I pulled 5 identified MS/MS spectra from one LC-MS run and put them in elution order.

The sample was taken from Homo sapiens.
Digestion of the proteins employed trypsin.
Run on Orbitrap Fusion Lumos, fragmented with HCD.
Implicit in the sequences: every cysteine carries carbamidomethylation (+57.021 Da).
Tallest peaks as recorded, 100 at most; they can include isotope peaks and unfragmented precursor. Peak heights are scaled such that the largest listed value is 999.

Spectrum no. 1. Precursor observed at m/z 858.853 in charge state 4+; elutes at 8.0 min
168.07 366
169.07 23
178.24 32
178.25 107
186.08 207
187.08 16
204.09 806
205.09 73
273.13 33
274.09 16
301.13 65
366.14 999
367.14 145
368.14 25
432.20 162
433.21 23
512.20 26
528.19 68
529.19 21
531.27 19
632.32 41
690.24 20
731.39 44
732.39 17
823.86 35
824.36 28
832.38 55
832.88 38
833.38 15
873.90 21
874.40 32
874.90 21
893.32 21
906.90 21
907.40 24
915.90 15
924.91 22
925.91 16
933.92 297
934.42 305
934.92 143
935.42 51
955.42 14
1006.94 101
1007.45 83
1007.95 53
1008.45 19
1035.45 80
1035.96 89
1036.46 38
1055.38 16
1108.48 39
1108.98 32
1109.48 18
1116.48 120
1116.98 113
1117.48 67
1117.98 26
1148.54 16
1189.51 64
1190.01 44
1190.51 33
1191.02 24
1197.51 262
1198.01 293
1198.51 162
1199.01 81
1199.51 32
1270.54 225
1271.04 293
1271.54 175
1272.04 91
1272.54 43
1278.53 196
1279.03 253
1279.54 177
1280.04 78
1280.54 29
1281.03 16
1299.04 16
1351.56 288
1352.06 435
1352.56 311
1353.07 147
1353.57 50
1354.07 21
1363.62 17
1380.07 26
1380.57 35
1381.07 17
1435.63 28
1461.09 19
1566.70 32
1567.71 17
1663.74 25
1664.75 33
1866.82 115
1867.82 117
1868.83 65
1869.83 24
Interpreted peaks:
oxonium HexHexNAc: 366.14
oxonium HexNAc: 204.09
oxonium HexNAc-2H2O: 168.07
Y1++ isotope: 934.42
Y1++: 933.92
Y4++ isotope: 1198.01
Y4++: 1197.51
Y5++ isotope: 1279.03
oxonium HexNAc-H2O: 186.08
Y5++: 1278.53
Y5++ 2nd isotope: 1279.54
y3+: 432.20
Y4++ 2nd isotope: 1198.51
oxonium HexHexNAc isotope: 367.14
Y1++ 2nd isotope: 934.92
Y1+ isotope: 1867.82
Y1+: 1866.82
Y1+Fuc++: 1006.94
Y2++ isotope: 1035.96
Y1+Fuc++ isotope: 1007.45
Y4++ 3rd isotope: 1199.01
Y2++: 1035.45
Y5++ 3rd isotope: 1280.04
oxonium HexNAc isotope: 205.09
oxonium Hex2HexNAc: 528.19
b2+: 301.13
Y1+ 2nd isotope: 1868.83
Y0++: 832.38
Y1+Fuc++ 2nd isotope: 1007.95
Y1++ 3rd isotope: 935.42
y6+: 731.39
y5+: 632.32
Y2+Fuc++: 1108.48
Y0++ isotope: 832.88
Y2++ 2nd isotope: 1036.46
a2+: 273.13
Y0+ isotope: 1664.75
Y2+Fuc++ isotope: 1108.98
oxonium HexHexNAcFuc: 512.20
oxonium HexHexNAc 2nd isotope: 368.14
Y0+: 1663.74
Y1+ 3rd isotope: 1869.83
oxonium HexNAc-2H2O isotope: 169.07
y3+ isotope: 433.21
oxonium Hex2HexNAc isotope: 529.19
y4+: 531.27
Y1+Fuc++ 3rd isotope: 1008.45
Y2+Fuc++ 2nd isotope: 1109.48
y12+: 1363.62
y6+ isotope: 732.39
y10+: 1148.54
oxonium HexNAc-H2O isotope: 187.08
Y0++ 2nd isotope: 833.38
Putative peptide: HYTN[+1768.6395]SSQDVTVPCR [fairly confident]

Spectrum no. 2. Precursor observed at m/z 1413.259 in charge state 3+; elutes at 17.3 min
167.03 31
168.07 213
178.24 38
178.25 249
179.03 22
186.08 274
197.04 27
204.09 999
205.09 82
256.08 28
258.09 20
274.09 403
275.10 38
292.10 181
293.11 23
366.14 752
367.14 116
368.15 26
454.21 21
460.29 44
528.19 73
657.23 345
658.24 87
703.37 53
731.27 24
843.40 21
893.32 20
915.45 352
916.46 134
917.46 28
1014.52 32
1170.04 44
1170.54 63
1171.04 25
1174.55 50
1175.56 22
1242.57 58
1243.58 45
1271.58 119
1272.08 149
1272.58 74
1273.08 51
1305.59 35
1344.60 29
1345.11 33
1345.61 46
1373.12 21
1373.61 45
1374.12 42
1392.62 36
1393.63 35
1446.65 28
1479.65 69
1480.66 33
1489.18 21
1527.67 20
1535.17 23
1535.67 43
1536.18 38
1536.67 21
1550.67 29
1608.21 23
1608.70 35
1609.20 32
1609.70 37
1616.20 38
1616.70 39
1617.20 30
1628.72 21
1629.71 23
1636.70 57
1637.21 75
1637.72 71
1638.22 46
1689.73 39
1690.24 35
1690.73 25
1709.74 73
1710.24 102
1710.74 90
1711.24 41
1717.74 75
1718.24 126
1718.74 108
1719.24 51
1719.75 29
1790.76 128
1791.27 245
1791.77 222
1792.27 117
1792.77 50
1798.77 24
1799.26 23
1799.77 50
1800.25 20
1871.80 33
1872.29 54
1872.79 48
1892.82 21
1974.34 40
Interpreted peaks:
oxonium HexNAc: 204.09
oxonium HexHexNAc: 366.14
oxonium NeuAc-H2O: 274.09
y8+: 915.45
oxonium HexHexNAcNeuAc: 657.23
oxonium HexNAc-H2O: 186.08
oxonium HexNAc-2H2O: 168.07
oxonium NeuAc: 292.10
Y1++ isotope: 1272.08
y8+ isotope: 916.46
Y1++: 1271.58
oxonium HexHexNAc isotope: 367.14
oxonium HexHexNAcNeuAc isotope: 658.24
oxonium HexNAc isotope: 205.09
Y1++ 2nd isotope: 1272.58
oxonium Hex2HexNAc: 528.19
b15+ isotope: 1637.72
y13+: 1479.65
Y0++ isotope: 1170.54
b15+: 1636.70
y6+: 703.37
Y1++ 3rd isotope: 1273.08
y10+: 1174.55
Y1+Fuc++ 2nd isotope: 1345.61
Y2++ isotope: 1373.61
y4+: 460.29
Y0++: 1170.04
Y4++ isotope: 1535.67
Y2++ 2nd isotope: 1374.12
Y5++ isotope: 1616.70
oxonium NeuAc-H2O isotope: 275.10
Y4++ 2nd isotope: 1536.18
Y5++: 1616.20
a15+ isotope: 1609.70
y12+: 1392.62
a15+: 1608.70
y11+: 1305.59
y12+ isotope: 1393.63
Y1+Fuc++ isotope: 1345.11
y13+ isotope: 1480.66
y9+: 1014.52
Y5++ 2nd isotope: 1617.20
y14+: 1550.67
Y1+Fuc++: 1344.60
y8+ 2nd isotope: 917.46
oxonium HexHexNAc 2nd isotope: 368.15
Y0++ 2nd isotope: 1171.04
oxonium NeuAc isotope: 293.11
Y4++: 1535.17
y10+ isotope: 1175.56
Y4++ 3rd isotope: 1536.67
Y2++: 1373.12
b8-NH3+: 843.40
Putative peptide: GLTFQQN[+1897.6821]ASSMCVPDQDTAIR via the M+1 peak [fairly confident]

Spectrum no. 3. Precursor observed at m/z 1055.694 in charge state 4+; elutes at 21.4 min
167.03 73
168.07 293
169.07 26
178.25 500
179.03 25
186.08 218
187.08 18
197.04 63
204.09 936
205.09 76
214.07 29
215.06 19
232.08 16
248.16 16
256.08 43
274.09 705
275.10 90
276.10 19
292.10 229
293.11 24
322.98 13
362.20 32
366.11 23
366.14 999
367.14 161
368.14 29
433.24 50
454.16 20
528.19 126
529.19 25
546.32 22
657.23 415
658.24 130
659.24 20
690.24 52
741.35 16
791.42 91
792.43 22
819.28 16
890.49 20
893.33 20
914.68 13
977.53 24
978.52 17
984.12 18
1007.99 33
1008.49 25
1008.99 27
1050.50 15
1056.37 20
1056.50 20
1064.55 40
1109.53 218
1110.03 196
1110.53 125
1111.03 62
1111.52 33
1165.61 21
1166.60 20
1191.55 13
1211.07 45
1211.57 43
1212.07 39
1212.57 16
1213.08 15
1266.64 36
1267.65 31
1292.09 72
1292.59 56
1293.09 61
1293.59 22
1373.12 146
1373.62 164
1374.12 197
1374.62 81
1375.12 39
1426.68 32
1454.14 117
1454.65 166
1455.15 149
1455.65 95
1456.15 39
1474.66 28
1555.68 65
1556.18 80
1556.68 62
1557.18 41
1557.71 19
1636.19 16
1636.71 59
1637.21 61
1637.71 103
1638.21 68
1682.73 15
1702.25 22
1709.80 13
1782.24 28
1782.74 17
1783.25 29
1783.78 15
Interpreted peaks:
oxonium HexHexNAc: 366.14
oxonium HexNAc: 204.09
oxonium NeuAc-H2O: 274.09
oxonium HexHexNAcNeuAc: 657.23
oxonium HexNAc-2H2O: 168.07
oxonium NeuAc: 292.10
oxonium HexNAc-H2O: 186.08
Y1++: 1109.53
Y4++ 2nd isotope: 1374.12
Y1++ isotope: 1110.03
Y5++ isotope: 1454.65
Y4++ isotope: 1373.62
oxonium HexHexNAc isotope: 367.14
Y5++ 2nd isotope: 1455.15
Y4++: 1373.12
oxonium HexHexNAcNeuAc isotope: 658.24
oxonium Hex2HexNAc: 528.19
Y1++ 2nd isotope: 1110.53
Y5++: 1454.14
Y5++ 3rd isotope: 1455.65
y8+: 791.42
oxonium NeuAc-H2O isotope: 275.10
Y4++ 3rd isotope: 1374.62
oxonium HexNAc isotope: 205.09
Y3++: 1292.09
Y1++ 3rd isotope: 1111.03
Y3++ 2nd isotope: 1293.09
Y3++ isotope: 1292.59
y4+: 433.24
Y2++: 1211.07
Y2++ isotope: 1211.57
y11+: 1064.55
Y2++ 2nd isotope: 1212.07
y13+: 1266.64
Y0++: 1007.99
y14+: 1426.68
y3+: 362.20
y13+ isotope: 1267.65
oxonium HexHexNAc 2nd isotope: 368.14
Y0++ 2nd isotope: 1008.99
oxonium HexNAc-2H2O isotope: 169.07
oxonium Hex2HexNAc isotope: 529.19
Y0++ isotope: 1008.49
y10+: 977.53
oxonium NeuAc isotope: 293.11
y8+ isotope: 792.43
y5+: 546.32
Y3++ 3rd isotope: 1293.59
y12+: 1165.61
y9+: 890.49
oxonium HexHexNAcNeuAc 2nd isotope: 659.24
oxonium NeuAc-H2O 2nd isotope: 276.10
oxonium HexNAc-H2O isotope: 187.08
Y2++ 3rd isotope: 1212.57
y2+: 248.16
Putative peptide: VIDFN[+2204.7724]CTTSSVSSALANTK [fairly confident]

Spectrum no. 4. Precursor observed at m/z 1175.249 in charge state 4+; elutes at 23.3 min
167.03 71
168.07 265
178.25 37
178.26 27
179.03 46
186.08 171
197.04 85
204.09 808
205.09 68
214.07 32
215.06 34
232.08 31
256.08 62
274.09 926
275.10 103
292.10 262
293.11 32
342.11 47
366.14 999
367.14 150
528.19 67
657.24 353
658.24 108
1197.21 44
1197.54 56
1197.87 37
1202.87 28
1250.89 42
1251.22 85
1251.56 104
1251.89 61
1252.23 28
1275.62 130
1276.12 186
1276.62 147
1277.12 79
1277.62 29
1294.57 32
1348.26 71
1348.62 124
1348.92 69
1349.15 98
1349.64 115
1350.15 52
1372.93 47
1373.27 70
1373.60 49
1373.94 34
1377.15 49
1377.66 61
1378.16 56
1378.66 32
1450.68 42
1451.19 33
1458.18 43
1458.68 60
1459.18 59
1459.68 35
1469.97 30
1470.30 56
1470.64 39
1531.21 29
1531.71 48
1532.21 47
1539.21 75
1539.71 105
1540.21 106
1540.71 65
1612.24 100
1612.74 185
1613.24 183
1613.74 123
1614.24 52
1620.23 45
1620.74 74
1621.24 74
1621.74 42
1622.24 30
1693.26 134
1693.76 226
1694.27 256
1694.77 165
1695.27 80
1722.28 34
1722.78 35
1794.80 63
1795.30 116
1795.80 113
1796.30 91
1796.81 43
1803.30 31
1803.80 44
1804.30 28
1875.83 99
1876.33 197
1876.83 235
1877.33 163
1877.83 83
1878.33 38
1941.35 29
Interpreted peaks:
oxonium HexHexNAc: 366.14
oxonium HexNAc: 204.09
oxonium HexNAc-2H2O: 168.07
Y1++ isotope: 1276.12
oxonium HexNAc-H2O: 186.08
oxonium HexHexNAc isotope: 367.14
Y1++ 2nd isotope: 1276.62
Y1++: 1275.62
Y4++ 2nd isotope: 1540.21
Y4++ isotope: 1539.71
Y1++ 3rd isotope: 1277.12
Y4++: 1539.21
Y5++ isotope: 1620.74
Y5++ 2nd isotope: 1621.24
oxonium HexNAc isotope: 205.09
oxonium Hex2HexNAc: 528.19
Y4++ 3rd isotope: 1540.71
Y2++ isotope: 1377.66
Y3++ isotope: 1458.68
Y3++ 2nd isotope: 1459.18
Y2++ 2nd isotope: 1378.16
Y2++: 1377.15
y2+: 342.11
Y5++: 1620.23
Y3++: 1458.18
Y5++ 3rd isotope: 1621.74
Y3++ 3rd isotope: 1459.68
Y2++ 3rd isotope: 1378.66
Putative peptide: LAGKPTHVNVSVVMAEVDGTCY, glycosylated (about 2351 Da of glycan, composition uncertain) [fairly confident]

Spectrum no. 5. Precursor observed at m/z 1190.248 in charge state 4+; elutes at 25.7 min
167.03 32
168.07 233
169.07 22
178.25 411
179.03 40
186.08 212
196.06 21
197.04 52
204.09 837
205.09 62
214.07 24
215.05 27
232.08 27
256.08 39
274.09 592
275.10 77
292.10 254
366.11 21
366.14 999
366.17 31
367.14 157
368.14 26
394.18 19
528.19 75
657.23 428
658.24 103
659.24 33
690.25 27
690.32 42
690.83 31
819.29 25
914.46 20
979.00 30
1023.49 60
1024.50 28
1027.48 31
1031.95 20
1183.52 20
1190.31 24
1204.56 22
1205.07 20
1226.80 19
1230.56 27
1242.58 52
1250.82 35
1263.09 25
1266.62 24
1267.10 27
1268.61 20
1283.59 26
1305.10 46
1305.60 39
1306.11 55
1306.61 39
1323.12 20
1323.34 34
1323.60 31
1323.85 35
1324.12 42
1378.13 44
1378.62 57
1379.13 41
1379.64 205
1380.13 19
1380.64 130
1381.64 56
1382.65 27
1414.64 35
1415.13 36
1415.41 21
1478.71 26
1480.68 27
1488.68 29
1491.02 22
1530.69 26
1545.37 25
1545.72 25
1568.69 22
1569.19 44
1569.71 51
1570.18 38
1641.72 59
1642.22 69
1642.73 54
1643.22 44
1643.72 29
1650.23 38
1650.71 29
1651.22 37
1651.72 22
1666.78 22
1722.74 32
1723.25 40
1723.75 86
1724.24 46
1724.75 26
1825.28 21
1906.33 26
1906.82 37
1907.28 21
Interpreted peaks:
oxonium HexHexNAc: 366.14
oxonium HexNAc: 204.09
oxonium NeuAc-H2O: 274.09
oxonium HexHexNAcNeuAc: 657.23
oxonium NeuAc: 292.10
oxonium HexNAc-2H2O: 168.07
oxonium HexNAc-H2O: 186.08
y12+: 1379.64
oxonium HexHexNAc isotope: 367.14
y12+ isotope: 1380.64
oxonium HexHexNAcNeuAc isotope: 658.24
oxonium NeuAc-H2O isotope: 275.10
oxonium Hex2HexNAc: 528.19
oxonium HexNAc isotope: 205.09
y9+: 1023.49
Y1+Fuc++ isotope: 1378.62
y12+ 2nd isotope: 1381.64
Y1++ 2nd isotope: 1306.11
Y1++: 1305.10
Y1+Fuc++: 1378.13
Y4++ isotope: 1569.19
y12++: 690.32
Y1+Fuc++ 2nd isotope: 1379.13
Y1++ isotope: 1305.60
Y1++ 3rd isotope: 1306.61
oxonium HexHexNAcNeuAc 2nd isotope: 659.24
b9+: 1027.48
y12++ isotope: 690.83
y9+ isotope: 1024.50
y12+ 3rd isotope: 1382.65
b13+: 1480.68
oxonium HexHexNAc 2nd isotope: 368.14
y13+: 1478.71
oxonium HexNAc-2H2O isotope: 169.07
Y4++: 1568.69
y10+: 1183.52
y3+: 394.18
Putative peptide: N[+2350.8304]VSCPQLEVPVCPSGFQLSCK via the M+1 peak [fairly confident]